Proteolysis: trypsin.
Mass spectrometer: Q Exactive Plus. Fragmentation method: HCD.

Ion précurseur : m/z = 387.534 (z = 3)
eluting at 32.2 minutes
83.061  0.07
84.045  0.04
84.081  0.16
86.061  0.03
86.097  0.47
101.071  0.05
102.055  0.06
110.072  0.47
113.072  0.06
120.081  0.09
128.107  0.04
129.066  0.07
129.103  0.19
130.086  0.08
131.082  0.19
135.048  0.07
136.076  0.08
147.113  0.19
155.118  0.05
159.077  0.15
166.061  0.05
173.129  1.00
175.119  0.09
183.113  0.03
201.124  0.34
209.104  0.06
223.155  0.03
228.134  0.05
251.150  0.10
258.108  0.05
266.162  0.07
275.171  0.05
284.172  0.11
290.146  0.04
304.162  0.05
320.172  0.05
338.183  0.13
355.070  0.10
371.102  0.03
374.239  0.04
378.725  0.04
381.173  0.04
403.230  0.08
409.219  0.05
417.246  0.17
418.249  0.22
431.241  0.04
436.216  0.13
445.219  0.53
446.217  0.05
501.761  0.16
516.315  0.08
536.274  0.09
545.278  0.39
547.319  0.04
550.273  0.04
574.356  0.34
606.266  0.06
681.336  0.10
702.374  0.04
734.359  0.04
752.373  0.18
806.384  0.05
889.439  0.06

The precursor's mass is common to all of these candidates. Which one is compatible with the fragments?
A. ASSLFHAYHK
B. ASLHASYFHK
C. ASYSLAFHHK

Which one? B, ASLHASYFHK.

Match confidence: secure, 99%
Annotated peaks:
84.081  imm(K-NH3)
86.097  imm(L/I)
110.072  imm(H)
120.081  imm(F)
129.103  y1-H2O
130.086  y1-NH3
131.082  a2
136.076  imm(Y)
147.113  y1
159.077  b2
173.129  int SL-CO
183.113  int SL-H2O
201.124  int SL
209.104  int HA
223.155  int LH-CO
251.150  int LH
266.162  y2-H2O
284.172  y2
320.172  int SLH-H2O
338.183  int SLH
409.219  b4
431.241  y3
436.216  y7-H2O++
445.219  y7++
501.761  y8++
536.274  y9-H2O++
545.278  y9++
681.336  y5
734.359  y6-H2O
752.373  y6
889.439  y7